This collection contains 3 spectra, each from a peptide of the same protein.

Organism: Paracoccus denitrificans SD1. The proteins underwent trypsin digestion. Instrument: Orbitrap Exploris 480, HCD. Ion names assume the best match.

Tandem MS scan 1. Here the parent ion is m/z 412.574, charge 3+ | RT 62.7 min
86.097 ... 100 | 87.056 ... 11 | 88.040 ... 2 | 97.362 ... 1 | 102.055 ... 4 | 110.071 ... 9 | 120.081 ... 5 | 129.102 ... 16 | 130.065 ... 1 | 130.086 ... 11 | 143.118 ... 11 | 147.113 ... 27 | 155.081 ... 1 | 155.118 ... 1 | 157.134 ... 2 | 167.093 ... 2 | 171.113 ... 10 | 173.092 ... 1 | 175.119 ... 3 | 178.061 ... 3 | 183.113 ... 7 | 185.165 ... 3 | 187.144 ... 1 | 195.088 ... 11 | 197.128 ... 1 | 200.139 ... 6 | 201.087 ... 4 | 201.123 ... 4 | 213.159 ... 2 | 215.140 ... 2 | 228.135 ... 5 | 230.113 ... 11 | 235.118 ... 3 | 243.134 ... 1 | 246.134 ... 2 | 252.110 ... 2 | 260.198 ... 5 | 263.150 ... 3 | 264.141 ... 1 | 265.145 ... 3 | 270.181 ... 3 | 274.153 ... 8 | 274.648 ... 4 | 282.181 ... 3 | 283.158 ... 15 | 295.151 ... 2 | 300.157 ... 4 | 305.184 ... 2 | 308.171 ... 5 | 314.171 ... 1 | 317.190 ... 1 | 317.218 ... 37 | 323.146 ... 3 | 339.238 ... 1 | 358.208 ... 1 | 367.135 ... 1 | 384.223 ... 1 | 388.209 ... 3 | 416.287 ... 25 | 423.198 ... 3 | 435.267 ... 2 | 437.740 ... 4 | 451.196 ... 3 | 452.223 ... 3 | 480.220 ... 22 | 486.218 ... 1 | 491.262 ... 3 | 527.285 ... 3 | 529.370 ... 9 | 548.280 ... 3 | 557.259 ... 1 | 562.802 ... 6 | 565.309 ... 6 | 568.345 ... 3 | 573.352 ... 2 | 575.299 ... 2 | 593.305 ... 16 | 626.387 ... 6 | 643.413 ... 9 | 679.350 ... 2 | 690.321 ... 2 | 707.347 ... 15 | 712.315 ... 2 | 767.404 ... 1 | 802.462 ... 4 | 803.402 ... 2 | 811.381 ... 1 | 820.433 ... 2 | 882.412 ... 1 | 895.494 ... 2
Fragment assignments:
mz,ion
147.113,y1
260.198,y2
317.218,y3
416.287,y4
529.370,y5
643.413,y6
195.088,b2
308.171,b3
423.198,b4
480.220,b5
593.305,b6
707.347,b7
820.433,b8
129.102,y1-18
130.086,y1-17
626.387,y6-17
575.299,b6-18
690.321,b7-17
803.402,b8-17
167.093,a2
452.223,a5
565.309,a6
679.350,a7
143.118,int GL-28
171.113,int GL
185.165,int LV-28
200.139,int LN-28
213.159,int LV
228.135,int LN
270.181,int LVG
384.223,int NLVG
86.097,imm. L/I
87.056,imm. N
88.040,imm. D
110.071,imm. H
Call: GHLDGLNLVGLK - confident

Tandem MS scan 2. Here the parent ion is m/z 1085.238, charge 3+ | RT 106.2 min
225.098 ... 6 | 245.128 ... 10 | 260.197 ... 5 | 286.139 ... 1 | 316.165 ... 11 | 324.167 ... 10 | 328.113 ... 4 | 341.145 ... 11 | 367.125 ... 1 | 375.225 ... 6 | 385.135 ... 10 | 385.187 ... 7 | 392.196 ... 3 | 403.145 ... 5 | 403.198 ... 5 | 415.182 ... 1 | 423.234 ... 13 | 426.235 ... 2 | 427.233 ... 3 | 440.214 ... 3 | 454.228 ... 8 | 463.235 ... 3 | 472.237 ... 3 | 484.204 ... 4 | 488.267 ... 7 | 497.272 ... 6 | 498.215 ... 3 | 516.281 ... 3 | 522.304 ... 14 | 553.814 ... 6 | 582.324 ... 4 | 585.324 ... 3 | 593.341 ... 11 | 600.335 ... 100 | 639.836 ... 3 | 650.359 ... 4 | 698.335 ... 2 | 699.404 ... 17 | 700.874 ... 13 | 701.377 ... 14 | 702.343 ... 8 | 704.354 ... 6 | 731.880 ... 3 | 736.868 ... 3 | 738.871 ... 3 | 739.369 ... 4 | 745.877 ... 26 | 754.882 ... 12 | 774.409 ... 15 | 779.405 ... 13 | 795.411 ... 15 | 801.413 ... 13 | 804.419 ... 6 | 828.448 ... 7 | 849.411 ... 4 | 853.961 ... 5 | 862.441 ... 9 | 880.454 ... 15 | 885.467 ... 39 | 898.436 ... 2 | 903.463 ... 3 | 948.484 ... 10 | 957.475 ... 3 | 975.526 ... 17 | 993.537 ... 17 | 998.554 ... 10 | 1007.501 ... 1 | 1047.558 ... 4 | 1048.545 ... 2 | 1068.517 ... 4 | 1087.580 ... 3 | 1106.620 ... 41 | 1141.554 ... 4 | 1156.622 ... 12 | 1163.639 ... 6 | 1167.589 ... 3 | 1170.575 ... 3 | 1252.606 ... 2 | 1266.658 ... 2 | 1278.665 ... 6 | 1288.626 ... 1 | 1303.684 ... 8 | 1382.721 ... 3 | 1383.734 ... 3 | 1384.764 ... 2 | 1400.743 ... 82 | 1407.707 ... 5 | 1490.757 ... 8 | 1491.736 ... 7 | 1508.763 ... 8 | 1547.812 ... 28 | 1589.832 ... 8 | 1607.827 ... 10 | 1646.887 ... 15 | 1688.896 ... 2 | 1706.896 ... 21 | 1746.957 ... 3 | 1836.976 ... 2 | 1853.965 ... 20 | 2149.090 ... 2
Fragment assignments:
mz,ion
260.197,y2
375.225,y3
600.335,y5
699.404,y6
828.448,y7
885.467,y8
998.554,y9
1156.622,y11
1303.684,y12
1400.743,y13
700.874,y13^2+
1547.812,y14
774.409,y14^2+
1646.887,y15
225.098,b2
324.167,b3
423.234,b4
522.304,b5
593.341,b6
650.359,b7
779.405,b8
880.454,b9
993.537,b10
497.272,b10^2+
1106.620,b11
553.814,b11^2+
1163.639,b12
582.324,b12^2+
1278.665,b13
639.836,b13^2+
1407.707,b14
704.354,b14^2+
1508.763,b15
754.882,b15^2+
1607.827,b16
804.419,b16^2+
1706.896,b17
853.961,b17^2+
1853.965,b18
1382.721,y13-18
862.441,b9-18
975.526,b10-18
488.267,b10-18^2+
1490.757,b15-18
745.877,b15-18^2+
1589.832,b16-18
795.411,b16-18^2+
1688.896,b17-18
245.128,int FP
286.139,int IGD
316.165,int PFA
341.145,int PQD
392.196,int FPF
403.145,int GDET
403.198,int PFAS
415.182,int IGDE
440.214,int VPQD
454.228,int EVPQ
463.235,int FPFA
516.281,int PFASL
701.377,y13^2+ M+1
1383.734,y13-18 M+1
Call: SHVVVAGETLIGDETVVFPFASLGEVPQDLK - confident

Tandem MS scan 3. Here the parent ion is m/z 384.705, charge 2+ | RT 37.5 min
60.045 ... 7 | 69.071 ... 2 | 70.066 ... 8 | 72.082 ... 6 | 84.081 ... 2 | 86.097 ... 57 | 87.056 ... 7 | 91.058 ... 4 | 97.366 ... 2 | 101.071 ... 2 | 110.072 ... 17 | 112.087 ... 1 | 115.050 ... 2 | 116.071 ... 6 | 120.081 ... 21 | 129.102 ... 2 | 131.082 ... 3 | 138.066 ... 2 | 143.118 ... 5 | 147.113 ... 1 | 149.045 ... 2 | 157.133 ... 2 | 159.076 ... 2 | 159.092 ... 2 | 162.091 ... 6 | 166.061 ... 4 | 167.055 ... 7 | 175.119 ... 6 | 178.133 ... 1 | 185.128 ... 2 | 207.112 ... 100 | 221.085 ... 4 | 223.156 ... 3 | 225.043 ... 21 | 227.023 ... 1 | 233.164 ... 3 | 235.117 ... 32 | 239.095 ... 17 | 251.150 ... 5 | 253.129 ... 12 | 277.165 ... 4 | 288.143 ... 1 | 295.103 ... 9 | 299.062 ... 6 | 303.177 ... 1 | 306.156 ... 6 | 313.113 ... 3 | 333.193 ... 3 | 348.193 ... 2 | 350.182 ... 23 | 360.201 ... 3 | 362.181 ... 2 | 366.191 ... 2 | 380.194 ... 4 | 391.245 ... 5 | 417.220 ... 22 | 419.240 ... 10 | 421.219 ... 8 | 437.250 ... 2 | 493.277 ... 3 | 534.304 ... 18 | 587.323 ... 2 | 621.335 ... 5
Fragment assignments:
mz,ion
116.071,y1
253.129,y2
350.182,y3
421.219,y4
534.304,y5
348.193,b3
235.117,y2-18
60.045,a1
207.112,a2
157.133,int LA-28
185.128,int LA
306.156,int APH
419.240,int LAPH
70.066,imm. P
86.097,imm. L/I
110.072,imm. H
120.081,imm. F
Call: SFLAPHP - confident

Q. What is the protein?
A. Acyl-[acyl-carrier-protein]--UDP-N-acetylglucosamine O-acyltransferase (lpxA, A1B8X9).

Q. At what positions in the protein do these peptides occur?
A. SHVVVAGETLIGDETVVFPFASLGEVPQDLK (44-74), GHLDGLNLVGLK (190-201), SFLAPHP (255-261).

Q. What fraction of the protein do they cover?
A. 19% coverage, from 50 of 261 residues.